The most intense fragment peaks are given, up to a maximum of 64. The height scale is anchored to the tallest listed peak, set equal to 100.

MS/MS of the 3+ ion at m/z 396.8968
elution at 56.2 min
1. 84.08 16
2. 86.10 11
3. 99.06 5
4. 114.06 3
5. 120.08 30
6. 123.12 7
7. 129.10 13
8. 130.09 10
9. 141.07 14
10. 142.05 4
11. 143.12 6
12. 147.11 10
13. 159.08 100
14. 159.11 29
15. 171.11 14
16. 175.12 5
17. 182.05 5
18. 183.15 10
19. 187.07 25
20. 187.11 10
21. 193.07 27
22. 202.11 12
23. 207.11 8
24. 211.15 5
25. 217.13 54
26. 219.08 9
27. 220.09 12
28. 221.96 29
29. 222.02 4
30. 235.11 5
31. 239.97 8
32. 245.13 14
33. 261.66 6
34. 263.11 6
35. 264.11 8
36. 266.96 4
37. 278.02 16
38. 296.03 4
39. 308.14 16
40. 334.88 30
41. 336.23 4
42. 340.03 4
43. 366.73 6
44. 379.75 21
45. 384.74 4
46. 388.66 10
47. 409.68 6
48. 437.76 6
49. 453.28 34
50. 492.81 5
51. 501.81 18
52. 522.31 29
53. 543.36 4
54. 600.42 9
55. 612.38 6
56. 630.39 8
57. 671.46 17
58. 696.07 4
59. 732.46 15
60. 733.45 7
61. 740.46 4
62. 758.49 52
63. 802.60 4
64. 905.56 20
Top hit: DAPFSALRIAK - confident, 99%
Formula: C54H89N15O15
Calculated monoisotopic mass: 1187.6663 Da
Share of listed intensity explained: 56%
Cleavages seen: 6 of 10
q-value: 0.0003
From protein: A-kinase anchoring protein 17A (Akap17a, A0AAA9WW07)
Residues: 63-73
Neutral mass: 1187.669 Da
Ion assignments:
1. 84.08 16 <immonium K-NH3>
2. 86.10 11 <immonium L/I>
3. 99.06 5 <none>
4. 114.06 3 <none>
5. 120.08 30 <immonium F>
6. 123.12 7 <none>
7. 129.10 13 <y1-H2O>
8. 130.09 10 <y1-NH3>
9. 141.07 14 <none>
10. 142.05 4 <none>
11. 143.12 6 <none>
12. 147.11 10 <y1>
13. 159.08 100 <a2>
14. 159.11 29 <none>
15. 171.11 14 <none>
16. 175.12 5 <none>
17. 182.05 5 <none>
18. 183.15 10 <none>
19. 187.07 25 <b2>
20. 187.11 10 <none>
21. 193.07 27 <none>
22. 202.11 12 <none>
23. 207.11 8 <internal-FS-CO>
24. 211.15 5 <none>
25. 217.13 54 <internal-PF-CO>
26. 219.08 9 <none>
27. 220.09 12 <none>
28. 221.96 29 <none>
29. 222.02 4 <none>
30. 235.11 5 <internal-FS>
31. 239.97 8 <none>
32. 245.13 14 <internal-PF>
33. 261.66 6 <none>
34. 263.11 6 <none>
35. 264.11 8 <none>
36. 266.96 4 <none>
37. 278.02 16 <none>
38. 296.03 4 <none>
39. 308.14 16 <none>
40. 334.88 30 <y9^3>
41. 336.23 4 <y6^2>
42. 340.03 4 <none>
43. 366.73 6 <none>
44. 379.75 21 <y7^2>
45. 384.74 4 <none>
46. 388.66 10 <none>
47. 409.68 6 <none>
48. 437.76 6 <none>
49. 453.28 34 <y8^2>
50. 492.81 5 <y9-H2O^2>
51. 501.81 18 <y9^2>
52. 522.31 29 <none>
53. 543.36 4 <none>
54. 600.42 9 <y5>
55. 612.38 6 <none>
56. 630.39 8 <none>
57. 671.46 17 <y6>
58. 696.07 4 <none>
59. 732.46 15 <none>
60. 733.45 7 <none>
61. 740.46 4 <none>
62. 758.49 52 <y7>
63. 802.60 4 <none>
64. 905.56 20 <y8>

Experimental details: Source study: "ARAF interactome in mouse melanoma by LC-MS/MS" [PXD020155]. The sample was taken from Mus musculus. Sample details: strain: NRAS-mutated mouse melanoma cells; material: cultured melanoma cells; medium: HAM F-12 with 10% fetal bovine serum; extract: anti-ARAF immunoprecipitation, on-bead tryptic digest. Digestion: trypsin. Precursors were fragmented using HCD; instrument: Q Exactive HF-X.